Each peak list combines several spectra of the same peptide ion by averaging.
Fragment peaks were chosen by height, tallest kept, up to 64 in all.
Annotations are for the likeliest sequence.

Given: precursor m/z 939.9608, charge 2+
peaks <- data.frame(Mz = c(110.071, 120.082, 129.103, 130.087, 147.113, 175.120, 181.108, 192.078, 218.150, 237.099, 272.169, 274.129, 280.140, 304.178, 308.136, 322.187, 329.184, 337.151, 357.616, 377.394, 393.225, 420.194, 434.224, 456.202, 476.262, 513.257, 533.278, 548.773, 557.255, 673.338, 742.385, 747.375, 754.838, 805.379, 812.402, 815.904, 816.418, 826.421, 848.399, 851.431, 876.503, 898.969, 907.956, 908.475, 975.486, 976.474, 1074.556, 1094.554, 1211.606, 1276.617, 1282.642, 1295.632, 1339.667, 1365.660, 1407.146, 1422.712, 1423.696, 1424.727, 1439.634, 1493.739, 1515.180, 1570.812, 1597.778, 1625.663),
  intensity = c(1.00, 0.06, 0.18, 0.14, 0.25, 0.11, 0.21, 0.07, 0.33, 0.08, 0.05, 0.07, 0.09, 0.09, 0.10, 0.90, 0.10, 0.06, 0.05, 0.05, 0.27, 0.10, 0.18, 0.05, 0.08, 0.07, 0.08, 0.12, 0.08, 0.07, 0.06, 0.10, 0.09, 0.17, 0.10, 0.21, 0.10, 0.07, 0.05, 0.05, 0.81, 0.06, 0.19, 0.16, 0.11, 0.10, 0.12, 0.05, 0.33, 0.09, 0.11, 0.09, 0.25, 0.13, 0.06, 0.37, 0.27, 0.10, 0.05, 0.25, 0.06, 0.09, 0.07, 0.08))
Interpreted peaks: 147.113 (y1), 218.150 (y2), 456.202 (y4), 557.255 (y5), 975.486 (y9), 1211.606 (y11), 1282.642 (y12), 1339.667 (y13), 322.187 (b3), 393.225 (b4), 805.379 (b8), 1074.556 (b11), 129.103 (y1-H2O), 130.087 (y1-NH3), 1422.712 (y14-CH4SO), 1493.739 (y15-CH4SO), 304.178 (b3-H2O), 476.262 (b5-CH4SO), 533.278 (b6-CH4SO), 1597.778 (b16-CH4SO), 907.956 (p-CH4SO++), 280.140 (internal AHA), 110.071 (H immonium), 120.082 (F immonium), 976.474 (y9 M+1), 1423.696 (y14-CH4SO M+1)
Peptide matches:
#1 LAHAM(+15.99)GAHVVAFTTSEAK, carrying a sodium ion in place of a proton (+21.982 Da) at an undetermined site (prob. 99%)
Species: Escherichia coli

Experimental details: Biological source: Escherichia coli. Fragmentation mode: HCD.